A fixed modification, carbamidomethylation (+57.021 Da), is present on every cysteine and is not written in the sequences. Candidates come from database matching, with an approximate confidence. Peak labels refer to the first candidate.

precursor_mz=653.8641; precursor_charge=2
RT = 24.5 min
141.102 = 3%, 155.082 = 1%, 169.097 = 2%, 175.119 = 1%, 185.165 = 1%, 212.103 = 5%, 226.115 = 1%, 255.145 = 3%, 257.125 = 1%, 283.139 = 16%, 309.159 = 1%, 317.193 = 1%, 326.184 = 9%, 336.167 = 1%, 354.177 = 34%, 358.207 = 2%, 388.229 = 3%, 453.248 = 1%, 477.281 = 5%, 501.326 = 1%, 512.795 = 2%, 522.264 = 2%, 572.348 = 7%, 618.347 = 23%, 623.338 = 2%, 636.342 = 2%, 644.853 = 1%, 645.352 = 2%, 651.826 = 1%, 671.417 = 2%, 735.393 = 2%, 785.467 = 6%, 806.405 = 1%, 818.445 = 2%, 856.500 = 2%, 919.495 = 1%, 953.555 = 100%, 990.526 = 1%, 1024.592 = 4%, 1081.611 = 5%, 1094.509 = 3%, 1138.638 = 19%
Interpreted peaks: 141.102 = a2+, 155.082 = internal PG, 169.097 = b2+, 175.119 = y1+, 212.103 = internal PGG, 226.115 = b3+, 255.145 = a4+, 283.139 = b4+, 317.193 = y3+, 326.184 = a5+, 336.167 = b5-H2O+, 354.177 = b5+, 388.229 = y4+, 453.248 = internal PANVA, 477.281 = y10++, 512.795 = y11++, 522.264 = b7+, 572.348 = y6+, 618.347 = y14++, 644.853 = p-H2O++, 645.352 = p-NH3++, 671.417 = y7+, 785.467 = y8+, 806.405 = b10+, 856.500 = y9+, 919.495 = b11+, 953.555 = y10+, 990.526 = b12+, 1024.592 = y11+, 1081.611 = y12+, 1138.638 = y13+
Likeliest peptide: APGGAPANVAIAAAR
Confidence: near certain, 99%
Close rivals: none
Precursor mass error: -1.3 ppm | Bond coverage: 13 of 14 | Protein: fructokinase (CEY00_Acc00297, A0A2R6S0S8) | Location: 34-48 | Protein's organism: Actinidia chinensis | Order taken from the database: none

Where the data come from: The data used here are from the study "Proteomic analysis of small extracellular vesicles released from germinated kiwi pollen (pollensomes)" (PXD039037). Taxon: Actinidia chinensis. The sample: material: extracellular vesicles from pollen; treatment: germinated pollen; medium: germination medium (10% sucrose, boric acid, calcium nitrate). The proteins underwent trypsin digestion. The mass spectrometer used for acquisition was TripleTOF 6600.